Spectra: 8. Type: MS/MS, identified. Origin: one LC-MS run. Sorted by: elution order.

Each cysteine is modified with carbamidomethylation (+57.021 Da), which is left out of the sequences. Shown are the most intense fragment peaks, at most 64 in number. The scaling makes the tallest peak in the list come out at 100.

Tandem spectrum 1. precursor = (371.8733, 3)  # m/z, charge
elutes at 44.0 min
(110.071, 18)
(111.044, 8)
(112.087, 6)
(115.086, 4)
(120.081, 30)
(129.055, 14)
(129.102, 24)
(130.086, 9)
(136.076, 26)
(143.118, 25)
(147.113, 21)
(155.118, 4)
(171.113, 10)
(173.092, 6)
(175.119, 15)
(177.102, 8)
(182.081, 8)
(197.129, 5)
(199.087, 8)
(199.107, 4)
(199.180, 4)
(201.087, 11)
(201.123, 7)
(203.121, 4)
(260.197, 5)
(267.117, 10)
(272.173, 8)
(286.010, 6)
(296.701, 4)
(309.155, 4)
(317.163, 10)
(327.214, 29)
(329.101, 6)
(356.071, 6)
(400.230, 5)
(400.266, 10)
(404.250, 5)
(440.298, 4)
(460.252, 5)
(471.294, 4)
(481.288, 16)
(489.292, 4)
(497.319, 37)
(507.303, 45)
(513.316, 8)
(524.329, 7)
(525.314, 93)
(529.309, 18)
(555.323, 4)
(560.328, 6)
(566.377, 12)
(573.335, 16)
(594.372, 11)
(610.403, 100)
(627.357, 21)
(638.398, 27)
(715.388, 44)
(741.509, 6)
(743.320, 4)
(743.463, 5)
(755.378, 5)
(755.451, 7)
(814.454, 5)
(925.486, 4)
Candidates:
1) VAEVWEKPR, probability 0.99
Intensity explained: 16%; Order not fixed by the main ion series: V1-A2
Fragment annotation: 715.388 = y5, 143.118 = a2, 529.309 = y4, 175.119 = y1, 400.266 = y3, 171.113 = b2, 272.173 = y2, 112.087 = immonium R-NH3, 814.454 = y6, 925.486 = y7-H2O

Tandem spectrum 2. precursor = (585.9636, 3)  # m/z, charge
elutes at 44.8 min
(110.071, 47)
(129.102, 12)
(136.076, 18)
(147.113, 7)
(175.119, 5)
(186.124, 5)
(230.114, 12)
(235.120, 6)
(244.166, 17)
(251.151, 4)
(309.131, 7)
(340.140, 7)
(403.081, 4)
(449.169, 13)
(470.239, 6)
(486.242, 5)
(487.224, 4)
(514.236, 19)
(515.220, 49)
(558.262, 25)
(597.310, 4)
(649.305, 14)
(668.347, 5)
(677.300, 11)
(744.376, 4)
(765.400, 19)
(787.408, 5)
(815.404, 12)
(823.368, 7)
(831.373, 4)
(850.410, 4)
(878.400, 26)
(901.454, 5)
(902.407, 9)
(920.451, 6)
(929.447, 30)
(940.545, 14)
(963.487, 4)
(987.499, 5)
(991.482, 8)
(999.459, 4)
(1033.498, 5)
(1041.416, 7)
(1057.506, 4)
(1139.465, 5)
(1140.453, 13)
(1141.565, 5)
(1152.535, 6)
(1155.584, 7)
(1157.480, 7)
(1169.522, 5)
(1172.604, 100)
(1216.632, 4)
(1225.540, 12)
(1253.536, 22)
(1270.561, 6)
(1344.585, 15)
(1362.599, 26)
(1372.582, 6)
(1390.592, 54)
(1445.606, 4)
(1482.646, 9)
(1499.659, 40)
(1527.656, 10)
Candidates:
1) (-17.03)-QPARPSEEIPAAANHGK, probability 0.90
Intensity explained: 17%; Order not fixed by the main ion series: Q1-E8, A12-G16
Fragment annotation: 110.071 = immonium H, 878.400 = b8, 765.400 = y8, 129.102 = y1-H2O, 991.482 = b9, 147.113 = y1, 668.347 = y7, 1141.565 = b11-H2O, 186.124 = y2-H2O, 597.310 = y6, 850.410 = a8, 963.487 = a9

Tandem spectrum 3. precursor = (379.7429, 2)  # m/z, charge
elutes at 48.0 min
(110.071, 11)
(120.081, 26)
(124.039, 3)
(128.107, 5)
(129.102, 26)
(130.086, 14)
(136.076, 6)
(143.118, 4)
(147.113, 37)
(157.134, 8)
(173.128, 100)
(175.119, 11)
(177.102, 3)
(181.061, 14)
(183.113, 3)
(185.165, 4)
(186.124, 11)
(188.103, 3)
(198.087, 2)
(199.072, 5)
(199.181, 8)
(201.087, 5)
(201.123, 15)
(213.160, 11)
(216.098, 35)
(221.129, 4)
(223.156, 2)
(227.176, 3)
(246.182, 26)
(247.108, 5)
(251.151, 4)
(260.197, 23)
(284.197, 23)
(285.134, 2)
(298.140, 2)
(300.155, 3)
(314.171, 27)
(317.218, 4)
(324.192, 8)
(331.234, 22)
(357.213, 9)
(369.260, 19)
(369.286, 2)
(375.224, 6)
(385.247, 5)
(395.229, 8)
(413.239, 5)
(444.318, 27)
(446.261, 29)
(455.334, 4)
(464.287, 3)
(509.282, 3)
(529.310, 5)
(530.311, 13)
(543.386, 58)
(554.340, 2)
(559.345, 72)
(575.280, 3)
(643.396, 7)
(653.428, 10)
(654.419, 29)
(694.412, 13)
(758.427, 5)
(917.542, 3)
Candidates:
1) SQVLALK, probability 0.98
Intensity explained: 35%; Order not fixed by the main ion series: S1-Q2
Fragment annotation: 543.386 = y5, 147.113 = y1, 216.098 = b2, 654.419 = y6-NH3, 444.318 = y4, 129.102 = y1-H2O, 284.197 = internal VLA, 260.197 = y2, 331.234 = y3, 130.086 = y1-NH3, 199.072 = b2-NH3, 188.103 = a2, 298.140 = b3-NH3, 198.087 = b2-H2O

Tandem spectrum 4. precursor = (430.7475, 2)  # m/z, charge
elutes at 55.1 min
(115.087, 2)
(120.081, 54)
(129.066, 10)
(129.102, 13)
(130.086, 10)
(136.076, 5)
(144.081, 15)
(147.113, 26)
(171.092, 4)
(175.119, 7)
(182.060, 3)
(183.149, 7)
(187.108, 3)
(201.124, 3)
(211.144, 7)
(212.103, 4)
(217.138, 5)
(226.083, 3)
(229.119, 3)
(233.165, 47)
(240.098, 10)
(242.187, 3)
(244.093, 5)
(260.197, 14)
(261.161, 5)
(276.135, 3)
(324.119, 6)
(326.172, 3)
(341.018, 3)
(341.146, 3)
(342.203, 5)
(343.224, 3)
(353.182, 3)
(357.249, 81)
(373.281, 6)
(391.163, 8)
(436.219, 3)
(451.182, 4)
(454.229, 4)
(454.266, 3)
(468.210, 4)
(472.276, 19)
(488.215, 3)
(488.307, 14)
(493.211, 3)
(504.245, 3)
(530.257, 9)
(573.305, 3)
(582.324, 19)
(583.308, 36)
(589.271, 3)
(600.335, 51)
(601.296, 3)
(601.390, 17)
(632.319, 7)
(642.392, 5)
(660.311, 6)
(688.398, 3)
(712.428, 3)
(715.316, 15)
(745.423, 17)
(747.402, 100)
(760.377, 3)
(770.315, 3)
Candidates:
1) LFQDPLK, probability 0.99
Intensity explained: 71%; Order not fixed by the main ion series: none
Fragment annotation: 747.402 = y6, 357.249 = y3, 120.081 = immonium F, 600.335 = y5, 233.165 = a2, 583.308 = y5-NH3, 147.113 = y1, 582.324 = y5-H2O, 472.276 = y4, 260.197 = y2, 129.102 = y1-H2O, 130.086 = y1-NH3, 391.163 = internal FQD, 183.149 = internal PL-CO, 211.144 = internal PL, 261.161 = b2, 244.093 = internal QD, 454.229 = internal QDPL, 341.146 = internal QDP, 504.245 = b4, 601.296 = b5, 573.305 = a5, 242.187 = y2-H2O, 276.135 = internal FQ, 326.172 = internal DPL, 488.215 = internal FQDP, 454.266 = y4-H2O

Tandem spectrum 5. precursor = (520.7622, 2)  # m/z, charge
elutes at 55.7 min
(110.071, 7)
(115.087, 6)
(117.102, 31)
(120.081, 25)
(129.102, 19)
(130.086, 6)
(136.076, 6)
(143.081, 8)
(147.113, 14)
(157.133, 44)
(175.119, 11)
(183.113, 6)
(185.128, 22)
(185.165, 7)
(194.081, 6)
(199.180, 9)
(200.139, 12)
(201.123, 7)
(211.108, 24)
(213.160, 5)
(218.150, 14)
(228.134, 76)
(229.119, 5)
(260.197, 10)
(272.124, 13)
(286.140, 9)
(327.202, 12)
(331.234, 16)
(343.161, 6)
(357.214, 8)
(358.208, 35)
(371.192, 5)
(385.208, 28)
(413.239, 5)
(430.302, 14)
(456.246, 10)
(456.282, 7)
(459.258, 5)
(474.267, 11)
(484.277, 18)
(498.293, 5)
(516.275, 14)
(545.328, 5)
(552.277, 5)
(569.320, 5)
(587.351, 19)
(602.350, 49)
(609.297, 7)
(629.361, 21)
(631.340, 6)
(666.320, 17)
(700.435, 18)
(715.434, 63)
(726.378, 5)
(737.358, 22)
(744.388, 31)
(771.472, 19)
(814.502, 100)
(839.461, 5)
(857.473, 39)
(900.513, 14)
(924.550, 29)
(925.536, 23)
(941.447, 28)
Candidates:
1) VGFANFTER, probability 0.90
Intensity explained: 11%; Order not fixed by the main ion series: G2-A4, F6-T7
Fragment annotation: 941.447 = y8, 120.081 = immonium F, 737.358 = b7, 129.102 = a2, 666.320 = y5, 175.119 = y1, 552.277 = y4
Probable second peptide in the scan: VQVIGDVIAK [z=2] - 147.113 = y1, 218.150 = y2, 228.134 = b2, 327.202 = b3, 331.234 = y3, 430.302 = y4, 545.328 = y5, 602.350 = y6, 715.434 = y7, 814.502 = y8

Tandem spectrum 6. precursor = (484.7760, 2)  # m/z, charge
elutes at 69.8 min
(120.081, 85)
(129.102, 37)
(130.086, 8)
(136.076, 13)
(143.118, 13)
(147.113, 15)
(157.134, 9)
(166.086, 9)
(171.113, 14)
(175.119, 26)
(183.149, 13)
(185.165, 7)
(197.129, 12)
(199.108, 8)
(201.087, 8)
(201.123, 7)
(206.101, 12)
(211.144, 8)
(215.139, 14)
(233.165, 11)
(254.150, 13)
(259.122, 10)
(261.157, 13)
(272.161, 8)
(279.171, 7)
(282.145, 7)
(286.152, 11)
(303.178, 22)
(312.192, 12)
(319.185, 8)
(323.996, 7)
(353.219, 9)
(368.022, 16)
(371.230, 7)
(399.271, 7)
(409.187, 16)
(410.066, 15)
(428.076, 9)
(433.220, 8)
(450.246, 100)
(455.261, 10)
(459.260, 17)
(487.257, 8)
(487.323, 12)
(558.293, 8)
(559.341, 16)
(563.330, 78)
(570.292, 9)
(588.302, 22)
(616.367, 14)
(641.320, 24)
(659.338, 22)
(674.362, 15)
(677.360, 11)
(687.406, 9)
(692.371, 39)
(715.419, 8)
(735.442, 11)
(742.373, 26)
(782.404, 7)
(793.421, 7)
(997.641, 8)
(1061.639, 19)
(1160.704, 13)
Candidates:
1) (-17.03)-QGLAELLNK, probability 0.90
Intensity explained: 12%; Order not fixed by the main ion series: Q1-L3
Fragment annotation: 129.102 = y1-H2O, 147.113 = y1, 616.367 = y5, 261.157 = y2, 254.150 = a3, 487.323 = y4, 687.406 = y6, 130.086 = y1-NH3, 282.145 = b3
Probable second peptide in the scan: TPIFEATELFQR [z=3] - 175.119 = y1, 199.108 = b2, 303.178 = y2, 312.192 = b3, 450.246 = y3, 459.260 = b4, 563.330 = y4, 588.302 = b5, 659.338 = b6, 692.371 = y5, 793.421 = y6

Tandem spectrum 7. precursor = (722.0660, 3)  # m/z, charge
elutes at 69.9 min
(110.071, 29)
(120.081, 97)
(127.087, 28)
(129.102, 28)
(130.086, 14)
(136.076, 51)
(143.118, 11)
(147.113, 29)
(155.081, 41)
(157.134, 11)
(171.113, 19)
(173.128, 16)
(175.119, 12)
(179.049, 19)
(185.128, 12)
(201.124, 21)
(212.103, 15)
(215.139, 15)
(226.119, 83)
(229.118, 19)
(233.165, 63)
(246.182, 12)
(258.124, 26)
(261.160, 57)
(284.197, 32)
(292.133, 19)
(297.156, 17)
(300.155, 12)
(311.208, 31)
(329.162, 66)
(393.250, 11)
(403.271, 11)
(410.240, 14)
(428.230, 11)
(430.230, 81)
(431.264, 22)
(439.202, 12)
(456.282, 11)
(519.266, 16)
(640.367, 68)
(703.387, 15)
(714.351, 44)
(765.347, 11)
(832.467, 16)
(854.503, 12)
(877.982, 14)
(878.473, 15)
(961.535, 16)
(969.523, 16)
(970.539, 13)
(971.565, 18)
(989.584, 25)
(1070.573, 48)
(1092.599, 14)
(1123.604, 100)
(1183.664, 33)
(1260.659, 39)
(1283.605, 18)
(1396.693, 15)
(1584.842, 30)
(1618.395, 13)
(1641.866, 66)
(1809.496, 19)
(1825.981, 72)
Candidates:
1) GPAIALGPNIHPFVYEELVK, probability 0.99
Intensity explained: 42%; Order not fixed by the main ion series: G1-P2, P8-I10, P12-L18
Fragment annotation: 1123.604 = y9, 120.081 = immonium F, 226.119 = b3, 1825.981 = y16, 1641.866 = y14, 136.076 = immonium Y, 155.081 = b2, 1260.659 = y10, 1584.842 = y13, 110.071 = immonium H, 147.113 = y1, 127.087 = a2, 129.102 = y1-H2O, 961.535 = y17-NH3 2+, 877.982 = y15 2+, 410.240 = b5, 130.086 = y1-NH3, 246.182 = y2, 765.347 = internal PFVYEE

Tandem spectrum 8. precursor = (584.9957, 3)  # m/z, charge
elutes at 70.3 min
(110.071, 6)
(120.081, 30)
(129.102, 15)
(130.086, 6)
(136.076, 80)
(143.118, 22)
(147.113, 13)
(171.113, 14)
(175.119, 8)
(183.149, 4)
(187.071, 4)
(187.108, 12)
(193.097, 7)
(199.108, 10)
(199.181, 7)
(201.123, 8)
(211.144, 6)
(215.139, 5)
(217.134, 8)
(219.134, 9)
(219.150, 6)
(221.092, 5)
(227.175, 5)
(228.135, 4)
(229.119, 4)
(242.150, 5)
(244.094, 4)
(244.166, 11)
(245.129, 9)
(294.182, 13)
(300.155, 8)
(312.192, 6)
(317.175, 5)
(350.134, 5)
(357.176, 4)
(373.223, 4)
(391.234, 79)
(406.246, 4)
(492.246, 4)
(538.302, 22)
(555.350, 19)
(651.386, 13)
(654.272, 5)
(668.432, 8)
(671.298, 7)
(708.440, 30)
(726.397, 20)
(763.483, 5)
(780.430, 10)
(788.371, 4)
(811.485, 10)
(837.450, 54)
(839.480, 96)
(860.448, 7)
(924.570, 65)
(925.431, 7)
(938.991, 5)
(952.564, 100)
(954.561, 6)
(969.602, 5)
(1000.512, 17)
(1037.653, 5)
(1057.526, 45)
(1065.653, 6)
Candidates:
1) IQDAENLSTLLPLTPK, probability 0.99
Intensity explained: 20%; Order not fixed by the main ion series: I1-Q2, A4-N6, S8-L10, P12-T14
Fragment annotation: 952.564 = y9-NH3, 555.350 = y5, 129.102 = y1-H2O, 147.113 = y1, 244.166 = y2, 668.432 = y6, 671.298 = b6, 130.086 = y1-NH3, 1065.653 = y10-NH3, 242.150 = b2, 969.602 = y9, 654.272 = b6-NH3, 357.176 = b3
Probable second peptide in the scan: LGYGELFPFK [z=2] - 171.113 = b2, 294.182 = y2, 391.234 = y3, 538.302 = y4, 651.386 = y5, 780.430 = y6, 837.450 = y7, 1000.512 = y8

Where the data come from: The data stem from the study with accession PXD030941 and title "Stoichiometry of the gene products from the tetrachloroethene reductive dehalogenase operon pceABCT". Digestion of the proteins employed trypsin. Instrument of acquisition: Orbitrap Exploris 480.